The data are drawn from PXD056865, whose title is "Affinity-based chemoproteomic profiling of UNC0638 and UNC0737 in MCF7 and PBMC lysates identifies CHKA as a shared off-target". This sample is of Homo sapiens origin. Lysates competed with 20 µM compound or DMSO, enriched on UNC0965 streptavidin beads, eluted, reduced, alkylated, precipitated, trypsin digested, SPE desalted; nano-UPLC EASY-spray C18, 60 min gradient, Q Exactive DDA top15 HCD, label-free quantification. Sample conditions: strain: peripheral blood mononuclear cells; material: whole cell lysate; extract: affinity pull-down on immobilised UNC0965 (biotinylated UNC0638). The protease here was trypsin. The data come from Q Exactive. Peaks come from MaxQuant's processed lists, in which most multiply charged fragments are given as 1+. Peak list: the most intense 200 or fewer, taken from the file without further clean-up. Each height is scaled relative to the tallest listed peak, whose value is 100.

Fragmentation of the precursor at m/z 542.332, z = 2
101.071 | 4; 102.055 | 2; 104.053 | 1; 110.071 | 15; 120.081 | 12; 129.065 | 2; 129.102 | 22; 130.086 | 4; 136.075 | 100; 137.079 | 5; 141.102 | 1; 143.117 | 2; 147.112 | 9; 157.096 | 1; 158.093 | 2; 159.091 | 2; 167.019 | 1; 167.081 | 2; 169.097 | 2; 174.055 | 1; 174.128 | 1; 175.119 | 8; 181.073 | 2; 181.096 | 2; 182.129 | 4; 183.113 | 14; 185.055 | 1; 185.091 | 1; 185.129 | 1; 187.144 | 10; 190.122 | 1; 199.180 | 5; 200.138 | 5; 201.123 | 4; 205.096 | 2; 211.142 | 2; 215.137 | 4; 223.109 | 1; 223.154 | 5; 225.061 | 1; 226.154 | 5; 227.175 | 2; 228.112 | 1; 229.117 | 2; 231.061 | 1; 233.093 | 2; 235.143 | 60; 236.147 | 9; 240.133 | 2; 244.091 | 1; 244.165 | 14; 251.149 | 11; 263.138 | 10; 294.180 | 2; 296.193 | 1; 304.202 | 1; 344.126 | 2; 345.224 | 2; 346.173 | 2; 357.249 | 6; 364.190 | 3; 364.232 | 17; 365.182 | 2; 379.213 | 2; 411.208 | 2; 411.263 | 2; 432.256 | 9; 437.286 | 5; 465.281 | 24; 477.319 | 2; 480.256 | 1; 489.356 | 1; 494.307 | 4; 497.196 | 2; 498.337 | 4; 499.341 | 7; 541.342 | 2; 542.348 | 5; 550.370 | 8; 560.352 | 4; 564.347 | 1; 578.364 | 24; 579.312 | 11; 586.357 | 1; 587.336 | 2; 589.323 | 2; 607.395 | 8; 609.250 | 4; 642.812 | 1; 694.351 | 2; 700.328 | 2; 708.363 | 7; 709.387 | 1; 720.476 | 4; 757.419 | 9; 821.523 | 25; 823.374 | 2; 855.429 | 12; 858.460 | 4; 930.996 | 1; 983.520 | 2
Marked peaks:
| m/z | ion |
|---|---|
| 147.11 | y1 +K |
| 244.17 | y2 +P |
| 357.25 | y3 +L |
| 494.31 | y4 +H |
| 607.40 | y5 +L |
| 304.20 | y5++ |
| 720.48 | y6 +I |
| 821.52 | y7 +T |
| 411.26 | y7++ |
| 263.14 | b2 +YV |
| 364.19 | b3 +T |
| 129.10 | y1-H2O |
| 130.09 | y1-NH3 |
| 226.15 | y2-H2O |
| 346.17 | b3-H2O |
| 235.14 | a2 |
| 183.11 | int. VT-H2O |
| 187.14 | int. TI-CO |
| 199.18 | int. IL-CO |
| 201.12 | int. VT |
| 211.14 | int. LP |
| 215.14 | int. TI |
| 223.15 | int. LH-CO |
| 227.18 | int. IL |
| 251.15 | int. LH |
| 364.23 | int. ILH |
| 465.28 | int. TILH |
| 477.32 | int. ILHL |
| 110.07 | immonium H |
| 136.08 | immonium Y |
| 137.08 | immonium Y isotope |
| 236.15 | a2 isotope |
Proposed peptides:
  YVTILHLPK (0.99)
Mods: none | Calculated monoisotopic mass: 1082.6488 Da | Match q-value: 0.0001 | Observed mass: 1082.649 Da